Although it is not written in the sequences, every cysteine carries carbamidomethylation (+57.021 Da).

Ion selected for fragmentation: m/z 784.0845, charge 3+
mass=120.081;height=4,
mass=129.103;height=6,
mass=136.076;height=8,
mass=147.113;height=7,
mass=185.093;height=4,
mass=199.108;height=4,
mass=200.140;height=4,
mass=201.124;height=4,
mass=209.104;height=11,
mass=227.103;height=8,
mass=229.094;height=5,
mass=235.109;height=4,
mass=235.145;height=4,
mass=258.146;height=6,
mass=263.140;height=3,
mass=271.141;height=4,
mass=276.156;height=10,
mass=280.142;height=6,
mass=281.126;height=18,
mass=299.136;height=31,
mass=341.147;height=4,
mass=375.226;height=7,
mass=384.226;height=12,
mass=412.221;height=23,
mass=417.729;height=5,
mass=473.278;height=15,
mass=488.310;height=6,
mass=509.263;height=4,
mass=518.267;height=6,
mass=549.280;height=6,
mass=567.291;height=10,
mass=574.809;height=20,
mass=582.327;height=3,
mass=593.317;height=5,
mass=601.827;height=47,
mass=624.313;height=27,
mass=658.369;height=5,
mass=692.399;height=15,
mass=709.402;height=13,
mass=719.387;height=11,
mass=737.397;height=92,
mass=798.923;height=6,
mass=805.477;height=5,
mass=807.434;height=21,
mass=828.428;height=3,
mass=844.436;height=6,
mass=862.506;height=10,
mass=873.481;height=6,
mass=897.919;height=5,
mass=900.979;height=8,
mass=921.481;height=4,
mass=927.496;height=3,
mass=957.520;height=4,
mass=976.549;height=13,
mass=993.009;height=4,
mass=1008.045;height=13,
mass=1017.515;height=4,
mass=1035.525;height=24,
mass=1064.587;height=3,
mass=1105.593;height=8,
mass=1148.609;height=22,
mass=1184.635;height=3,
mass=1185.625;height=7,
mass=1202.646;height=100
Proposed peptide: AHASTVGIPSNLPENGLGFLVEK
ID confidence: 99%
Chemical formula: C105H168N28O33
Calculated mass: 2349.2329 Da
Mass error: -0.5 ppm
Order not fixed by the main ion series: A1-H2, S4-V6, G18-F19
Labelled peaks: 120.081 is imm F | 129.103 is y1-H2O | 147.113 is y1 | 185.093 is int(PS) | 199.108 is int(PE-CO) | 201.124 is int(TV) | 209.104 is b2 | 227.103 is int(PE) | 258.146 is y2-H2O | 276.156 is y2 | 280.142 is b3 | 281.126 is int(PSN-H2O) | 299.136 is int(PSN) | 341.147 is int(PEN) | 375.226 is y3 | 412.221 is int(IPSN) | 417.729 is b9^2 | 488.310 is y4 | 509.263 is b11-H2O^2 | 518.267 is b11^2 | 549.280 is b6-H2O | 567.291 is b6 | 574.809 is b12^2 | 593.317 is y11-NH3^2 | 601.827 is y11^2 | 624.313 is b7 | 658.369 is y12^2 | 692.399 is y6 | 709.402 is a8 | 719.387 is b8-H2O | 737.397 is b8 | 798.923 is y15-NH3^2 | 805.477 is y7 | 807.434 is y15^2 | 862.506 is y8 | 921.481 is b10 | 976.549 is y9 | 1017.515 is b11-H2O | 1035.525 is b11 | 1105.593 is y10 | 1148.609 is b12 | 1184.635 is y11-H2O | 1185.625 is y11-NH3 | 1202.646 is y11

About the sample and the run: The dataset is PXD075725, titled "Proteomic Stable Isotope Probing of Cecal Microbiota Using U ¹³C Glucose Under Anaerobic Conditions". Sample details: organism: mouse cecal microbiota; treatment: 100% U-13C glucose labelling; medium: deoxygenated M9 medium with 0.3 g/L sodium thioglycolate; setting: anaerobic incubation. Digestion: trypsin. The instrument was Orbitrap Fusion Lumos, and the fragmentation method was HCD.